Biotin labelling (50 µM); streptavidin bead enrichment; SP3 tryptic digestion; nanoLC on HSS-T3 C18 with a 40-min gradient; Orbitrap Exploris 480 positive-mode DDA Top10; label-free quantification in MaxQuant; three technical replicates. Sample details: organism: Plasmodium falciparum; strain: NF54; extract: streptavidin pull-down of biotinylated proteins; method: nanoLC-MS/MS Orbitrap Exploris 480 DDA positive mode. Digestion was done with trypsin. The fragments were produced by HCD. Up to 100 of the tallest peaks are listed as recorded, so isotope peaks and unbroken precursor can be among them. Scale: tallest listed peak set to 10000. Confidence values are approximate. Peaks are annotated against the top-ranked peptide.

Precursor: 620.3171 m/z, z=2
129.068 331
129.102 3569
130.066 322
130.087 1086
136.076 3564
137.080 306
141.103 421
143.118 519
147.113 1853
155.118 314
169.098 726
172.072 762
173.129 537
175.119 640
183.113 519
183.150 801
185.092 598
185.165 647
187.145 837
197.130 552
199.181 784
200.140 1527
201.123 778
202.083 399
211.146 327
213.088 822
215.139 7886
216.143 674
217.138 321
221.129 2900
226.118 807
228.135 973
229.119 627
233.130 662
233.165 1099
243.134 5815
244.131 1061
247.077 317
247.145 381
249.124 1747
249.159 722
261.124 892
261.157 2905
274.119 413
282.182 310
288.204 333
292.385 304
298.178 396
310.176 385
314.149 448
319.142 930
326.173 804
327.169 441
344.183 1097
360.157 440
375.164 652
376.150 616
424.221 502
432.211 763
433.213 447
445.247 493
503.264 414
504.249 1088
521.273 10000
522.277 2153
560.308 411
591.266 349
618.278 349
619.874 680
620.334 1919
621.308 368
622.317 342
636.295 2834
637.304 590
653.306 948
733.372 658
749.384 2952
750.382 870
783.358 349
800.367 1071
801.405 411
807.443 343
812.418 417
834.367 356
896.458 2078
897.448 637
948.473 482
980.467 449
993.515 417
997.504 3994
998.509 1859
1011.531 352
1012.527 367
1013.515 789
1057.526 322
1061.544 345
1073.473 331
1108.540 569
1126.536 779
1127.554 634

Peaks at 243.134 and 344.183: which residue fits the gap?
The residue matching the gap of 101.049 is threonine (T), residue mass 101.048.

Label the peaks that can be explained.
147.113 = y1 | 261.157 = y2 | 424.221 = y3 | 521.273 = y4 | 636.295 = y5 | 749.384 = y6 | 896.458 = y7 | 997.504 = y8 | 1126.536 = y9 | 243.134 = b2 | 344.183 = b3 | 129.102 = y1-18 | 130.087 = y1-17 | 244.131 = y2-17 | 503.264 = y4-18 | 504.249 = y4-17 | 980.467 = y8-17 | 1108.540 = y9-18 | 326.173 = b3-18 | 215.139 = a2 | 185.092 = internal DP-28 | 201.123 = internal LD-28 | 213.088 = internal DP | 221.129 = internal TF-28 | 229.119 = internal LD | 233.130 = internal PY-28 | 249.124 = internal TF | 261.124 = internal PY | 376.150 = internal DPY | 136.076 = Y immonium | 137.080 = Y immonium+i | 216.143 = a2+i | 522.277 = y4+i | 637.304 = y5+i | 750.382 = y6+i | 998.509 = y8+i

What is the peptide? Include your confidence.
LETFLDPYNK - 99%